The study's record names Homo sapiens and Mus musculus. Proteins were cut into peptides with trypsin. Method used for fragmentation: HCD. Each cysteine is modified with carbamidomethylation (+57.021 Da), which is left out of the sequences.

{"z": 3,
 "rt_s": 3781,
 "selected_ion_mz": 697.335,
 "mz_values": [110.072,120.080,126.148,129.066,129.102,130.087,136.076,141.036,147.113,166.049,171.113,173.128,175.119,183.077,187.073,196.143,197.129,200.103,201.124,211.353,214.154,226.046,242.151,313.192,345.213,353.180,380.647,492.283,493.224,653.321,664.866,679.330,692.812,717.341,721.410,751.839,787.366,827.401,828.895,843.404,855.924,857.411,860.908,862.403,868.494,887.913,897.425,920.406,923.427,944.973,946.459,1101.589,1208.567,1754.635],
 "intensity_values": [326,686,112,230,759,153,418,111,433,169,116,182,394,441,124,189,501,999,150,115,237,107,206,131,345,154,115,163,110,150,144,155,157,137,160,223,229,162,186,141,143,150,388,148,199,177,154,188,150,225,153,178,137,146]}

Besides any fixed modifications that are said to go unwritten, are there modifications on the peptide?
Yes, the peptide is modified: oxidation on M8.

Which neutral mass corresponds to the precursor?
2088.983 Da, i.e. (m/z − 1.00728) × 3.

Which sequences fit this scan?
* QIQFADDM(ox)QEFTKFPTK [0.99]

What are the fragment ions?
mz,ion
120.08,imm F
129.10,y1-H2O
130.09,y1-NH3
147.11,y1
214.15,a2
242.15,b2
345.21,y3
353.18,b3-NH3
492.28,y4
751.84,y12(2+)
787.37,y13(2+)
828.90,y14-CH4SO(2+)
860.91,y14(2+)
868.49,y7

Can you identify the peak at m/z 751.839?
The peak at m/z 751.839 is the ion y12(2+), which here means the last 12 residues (DDMQEFTKFPTK), charge 2+.